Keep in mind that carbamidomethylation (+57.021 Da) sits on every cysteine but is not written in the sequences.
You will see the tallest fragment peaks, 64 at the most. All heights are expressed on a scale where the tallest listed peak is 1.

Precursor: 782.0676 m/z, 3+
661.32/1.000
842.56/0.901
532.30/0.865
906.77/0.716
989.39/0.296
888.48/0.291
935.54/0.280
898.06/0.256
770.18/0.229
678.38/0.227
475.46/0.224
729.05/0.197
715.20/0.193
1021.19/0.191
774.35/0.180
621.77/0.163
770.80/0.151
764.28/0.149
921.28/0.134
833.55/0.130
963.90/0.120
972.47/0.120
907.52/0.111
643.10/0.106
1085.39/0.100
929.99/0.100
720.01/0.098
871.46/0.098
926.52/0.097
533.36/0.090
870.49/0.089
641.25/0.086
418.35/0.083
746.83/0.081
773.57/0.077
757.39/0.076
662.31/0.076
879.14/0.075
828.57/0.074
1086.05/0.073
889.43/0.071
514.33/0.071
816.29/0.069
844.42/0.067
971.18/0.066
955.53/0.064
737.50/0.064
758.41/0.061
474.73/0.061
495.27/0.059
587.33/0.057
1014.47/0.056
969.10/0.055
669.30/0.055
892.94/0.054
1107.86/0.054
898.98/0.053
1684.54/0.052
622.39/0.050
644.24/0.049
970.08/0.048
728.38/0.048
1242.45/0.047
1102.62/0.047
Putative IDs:
1. LGESVTKPTTLDITNLEGGNER (prob. 99%)
Precursor error: -4.6 ppm; Bond coverage: 13 of 21; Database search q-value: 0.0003; Residues the ladder does not order: L1-V5, P8-T10, L11-D12, E21-R22
Assigned peaks: 418.35: y3, 475.46: y4, 495.27: y9 2+, 514.33: y5-H2O, 532.30: y5, 533.36: y5 13C, 587.33: b6, 621.77: b12 2+, 661.32: y6, 662.31: y6 13C, 678.38: b13 2+, 715.20: b7, 729.05: b14 2+, 757.39: y7-NH3, 774.35: y7, 833.55: b16-H2O 2+, 842.56: b16 2+, 870.49: y8-H2O or y16-H2O 2+, 871.46: y8-NH3, 888.48: y8, 889.43: y8 13C, 898.06: b17-H2O 2+, 906.77: b17 2+, 921.28: y17-H2O 2+, 926.52: b18-H2O 2+, 929.99: y17 2+, 935.54: b18 2+, 963.90: b19 2+, 972.47: y9-NH3, 989.39: y9, 1014.47: b10, 1021.19: b20 2+, 1085.39: b21 2+ or y10-NH3, 1102.62: y10

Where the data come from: Species of origin: Oryza sativa. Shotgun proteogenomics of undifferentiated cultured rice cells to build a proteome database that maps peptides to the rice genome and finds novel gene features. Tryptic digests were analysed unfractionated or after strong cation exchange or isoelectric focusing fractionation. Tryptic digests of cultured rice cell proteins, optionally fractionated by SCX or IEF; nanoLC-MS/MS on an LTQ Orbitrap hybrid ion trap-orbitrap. The sample: material: undifferentiated cultured cells; extract: tryptic digest; fraction: IEF fraction 1. Enzyme: trypsin. Instrument: LTQ Orbitrap. Fragments were measured at unit resolution, so match them within 0.5 m/z.